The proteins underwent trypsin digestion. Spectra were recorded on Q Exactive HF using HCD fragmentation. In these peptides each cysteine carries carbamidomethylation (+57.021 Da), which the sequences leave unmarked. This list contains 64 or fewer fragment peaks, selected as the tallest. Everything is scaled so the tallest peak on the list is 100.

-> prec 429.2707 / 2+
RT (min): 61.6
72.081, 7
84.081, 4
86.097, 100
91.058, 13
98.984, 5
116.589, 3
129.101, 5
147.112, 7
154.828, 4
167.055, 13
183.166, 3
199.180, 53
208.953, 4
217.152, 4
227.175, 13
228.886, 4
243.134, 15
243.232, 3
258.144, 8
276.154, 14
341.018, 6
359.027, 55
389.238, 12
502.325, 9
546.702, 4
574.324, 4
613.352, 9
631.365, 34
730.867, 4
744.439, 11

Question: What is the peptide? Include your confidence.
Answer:
#1 LIELLEK: 0.95

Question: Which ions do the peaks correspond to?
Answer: y1 (147.112) | y2 (276.154) | y3 (389.238) | y4 (502.325) | y5 (631.365) | b2 (227.175) | y1-H2O (129.101) | y2-H2O (258.144) | y5-H2O (613.352) | a2 (199.180) | internal IE (243.134) | K-NH3 immonium (84.081) | L/I immonium (86.097)

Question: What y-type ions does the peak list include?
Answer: y1, y2, y3, y4 and y5.

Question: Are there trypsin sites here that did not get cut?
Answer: Count: 0.